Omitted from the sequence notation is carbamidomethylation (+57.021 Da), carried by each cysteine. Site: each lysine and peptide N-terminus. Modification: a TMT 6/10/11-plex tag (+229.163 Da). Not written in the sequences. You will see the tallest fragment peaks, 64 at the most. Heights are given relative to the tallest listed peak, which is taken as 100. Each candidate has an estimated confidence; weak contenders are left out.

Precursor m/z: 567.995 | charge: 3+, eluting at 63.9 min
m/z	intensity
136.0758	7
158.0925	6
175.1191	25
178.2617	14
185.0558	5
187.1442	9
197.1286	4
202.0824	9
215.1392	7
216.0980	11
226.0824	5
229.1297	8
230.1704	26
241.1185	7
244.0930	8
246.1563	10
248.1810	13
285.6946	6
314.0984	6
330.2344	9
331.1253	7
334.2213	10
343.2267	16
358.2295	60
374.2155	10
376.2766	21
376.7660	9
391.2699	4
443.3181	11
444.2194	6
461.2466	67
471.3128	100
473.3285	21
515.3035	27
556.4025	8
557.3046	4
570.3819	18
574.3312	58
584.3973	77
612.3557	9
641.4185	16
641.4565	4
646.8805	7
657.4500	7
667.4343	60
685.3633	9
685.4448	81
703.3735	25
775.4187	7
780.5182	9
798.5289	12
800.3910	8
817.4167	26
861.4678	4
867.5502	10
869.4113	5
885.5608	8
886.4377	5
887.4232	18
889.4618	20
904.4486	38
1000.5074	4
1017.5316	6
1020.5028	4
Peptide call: QLLTLSNELSQAR (confidence 99%)
Modifications: only the fixed ones | Theoretical neutral mass: 1700.9624 Da | Intensity explained: 77% | Bond coverage: 12 of 12 | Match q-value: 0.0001 | Observed mass: 1700.963 Da
Identified fragments: 175.1191 y1 +R, 246.1563 y2 +A, 374.2155 y3 +Q, 461.2466 y4 +S, 574.3312 y5 +L, 703.3735 y6 +E, 817.4167 y7 +N, 904.4486 y8 +S, 1017.5316 y9 +L, 358.2295 b1 +Q, 471.3128 b2 +L, 584.3973 b3 +L, 685.4448 b4 +T, 798.5289 b5 +L, 885.5608 b6 +S, 158.0925 y1-NH3, 229.1297 y2-NH3, 444.2194 y4-NH3, 557.3046 y5-NH3, 685.3633 y6-H2O, 800.3910 y7-NH3, 886.4377 y8-H2O, 887.4232 y8-NH3, 1000.5074 y9-NH3, 667.4343 b4-H2O, 780.5182 b5-H2O, 867.5502 b6-H2O, 330.2344 a1, 443.3181 a2, 556.4025 a3, 657.4500 a4, 187.1442 int LT-CO, 197.1286 int LT-H2O, 202.0824 int SN, 215.1392 int LT, 216.0980 int SQ, 226.0824 int NE-H2O, 244.0930 int NE, 331.1253 int SNE, 230.1704 cleaved tag

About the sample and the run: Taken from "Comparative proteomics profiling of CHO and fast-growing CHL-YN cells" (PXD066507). Taxonomy: Cricetulus griseus. Experimental condition: tmt channels: CHO-K1-IgG cells, CHL-YN-IgG cells, lung tissue (triplicates); fraction: 24. The digesting enzyme was trypsin. Instrument used: Orbitrap Fusion Lumos. Fragmentation used: HCD.